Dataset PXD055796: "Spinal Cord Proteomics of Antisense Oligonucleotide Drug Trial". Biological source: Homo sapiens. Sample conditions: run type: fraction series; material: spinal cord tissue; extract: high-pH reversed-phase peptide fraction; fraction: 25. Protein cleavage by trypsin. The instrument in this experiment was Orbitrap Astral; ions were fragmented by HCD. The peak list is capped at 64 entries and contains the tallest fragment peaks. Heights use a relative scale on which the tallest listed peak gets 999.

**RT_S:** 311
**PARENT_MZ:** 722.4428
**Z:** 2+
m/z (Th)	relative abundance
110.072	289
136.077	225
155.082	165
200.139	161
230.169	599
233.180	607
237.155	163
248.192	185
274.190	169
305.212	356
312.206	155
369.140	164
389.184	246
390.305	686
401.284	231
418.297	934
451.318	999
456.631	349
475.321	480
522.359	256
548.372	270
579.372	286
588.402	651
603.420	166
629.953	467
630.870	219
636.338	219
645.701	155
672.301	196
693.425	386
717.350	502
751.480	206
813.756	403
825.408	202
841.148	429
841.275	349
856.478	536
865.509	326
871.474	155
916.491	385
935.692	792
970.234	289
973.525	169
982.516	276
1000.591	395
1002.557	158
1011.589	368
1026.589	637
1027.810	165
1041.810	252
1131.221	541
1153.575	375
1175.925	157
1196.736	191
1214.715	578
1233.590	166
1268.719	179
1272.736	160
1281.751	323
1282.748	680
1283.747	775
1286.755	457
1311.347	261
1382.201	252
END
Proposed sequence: (tmtpro)-IGLYNQK(tmtpro)
Match probability: 98%
Other candidates: none
Chemical formula: C54[13C]14H112N12[15N]4O17; Calculated mass: 1442.8742 Da; Backbone bonds with an ion: 6 of 6; From protein: Synaptic vesicle membrane protein VAT-1 homolog-like (VAT1L, Q9HCJ6); Stretches of unproven order: none
Assignments:
136.08,immonium Y
305.21,cleaved tag
390.31,a1
418.30,b1
451.32,y1
475.32,b2
579.37,y2
588.40,b3
693.43,y3
751.48,b4
856.48,y4
865.51,b5
1026.59,y6